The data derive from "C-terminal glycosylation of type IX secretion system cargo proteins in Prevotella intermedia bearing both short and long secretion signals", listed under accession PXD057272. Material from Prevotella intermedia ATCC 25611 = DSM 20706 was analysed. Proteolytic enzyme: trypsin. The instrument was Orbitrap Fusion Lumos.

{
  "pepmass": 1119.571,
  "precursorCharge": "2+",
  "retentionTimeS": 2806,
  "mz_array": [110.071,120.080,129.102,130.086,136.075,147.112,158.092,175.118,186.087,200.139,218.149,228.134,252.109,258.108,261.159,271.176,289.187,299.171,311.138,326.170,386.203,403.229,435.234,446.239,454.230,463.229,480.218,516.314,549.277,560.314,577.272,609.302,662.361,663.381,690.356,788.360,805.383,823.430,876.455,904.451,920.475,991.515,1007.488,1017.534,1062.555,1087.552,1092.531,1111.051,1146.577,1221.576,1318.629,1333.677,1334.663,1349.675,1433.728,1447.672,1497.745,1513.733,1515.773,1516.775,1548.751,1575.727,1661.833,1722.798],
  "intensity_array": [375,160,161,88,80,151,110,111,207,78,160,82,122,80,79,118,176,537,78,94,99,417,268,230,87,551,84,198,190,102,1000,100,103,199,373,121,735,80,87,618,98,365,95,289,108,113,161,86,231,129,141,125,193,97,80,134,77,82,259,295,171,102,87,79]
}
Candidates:
- NALFYLPEN[+0.9840]LAPAKDNFATK (prob. 0.55)
- NALFYLPENLAPAKDNFATK with an M+1 precursor (prob. 0.20)
Deamidation and a 13C precursor both add about 1 Da.
Peak labels (first sequence):
147.112: y1
823.430: y7
991.515: y9
1062.555: y10
1516.775: y14
186.087: b2
299.171: b3
446.239: b4
609.302: b5
129.102: y1-H2O
130.086: y1-NH3
876.455: y8-H2O
158.092: a2
271.176: a3
1111.051: p-NH3²⁺
120.080: imm(F)
136.075: imm(Y)